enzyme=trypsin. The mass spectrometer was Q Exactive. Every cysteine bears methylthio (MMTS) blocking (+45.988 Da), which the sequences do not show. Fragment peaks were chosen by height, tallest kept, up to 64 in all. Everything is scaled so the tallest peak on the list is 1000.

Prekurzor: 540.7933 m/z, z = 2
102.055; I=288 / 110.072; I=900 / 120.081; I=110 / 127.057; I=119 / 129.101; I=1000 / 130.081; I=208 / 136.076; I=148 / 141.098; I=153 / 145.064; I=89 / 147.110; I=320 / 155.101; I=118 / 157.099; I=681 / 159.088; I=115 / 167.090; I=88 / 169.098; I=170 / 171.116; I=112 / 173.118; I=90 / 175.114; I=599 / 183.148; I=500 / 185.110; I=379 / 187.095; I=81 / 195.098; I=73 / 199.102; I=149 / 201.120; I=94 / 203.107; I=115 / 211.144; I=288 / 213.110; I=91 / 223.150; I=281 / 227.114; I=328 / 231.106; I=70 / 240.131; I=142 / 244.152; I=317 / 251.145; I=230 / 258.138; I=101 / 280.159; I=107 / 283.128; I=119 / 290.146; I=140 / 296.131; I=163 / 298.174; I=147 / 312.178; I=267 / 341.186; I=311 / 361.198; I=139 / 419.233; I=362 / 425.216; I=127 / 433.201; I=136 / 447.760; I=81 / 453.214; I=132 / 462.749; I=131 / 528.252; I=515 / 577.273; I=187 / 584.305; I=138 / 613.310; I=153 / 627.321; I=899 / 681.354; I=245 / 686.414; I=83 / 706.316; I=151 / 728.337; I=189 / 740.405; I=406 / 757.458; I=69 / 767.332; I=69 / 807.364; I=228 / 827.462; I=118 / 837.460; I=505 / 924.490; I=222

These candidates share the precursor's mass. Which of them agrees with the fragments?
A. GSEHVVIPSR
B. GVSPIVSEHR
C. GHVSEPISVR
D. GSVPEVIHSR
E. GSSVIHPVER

Option B. The matched b and y ions number 0 for A, 10 for B, 0 for C, 4 for D and 0 for E.

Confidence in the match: 99%
Peak identities:
102.055  Imm-E
110.072  Imm-H
129.101  a2
157.099  b2
183.148  int(PI-CO)
211.144  int(PI)
298.174  int(SPI)
312.178  y2
341.186  b4
419.233  y7++
462.749  y8++
528.252  y4
627.321  y5
740.405  y6
837.460  y7
924.490  y8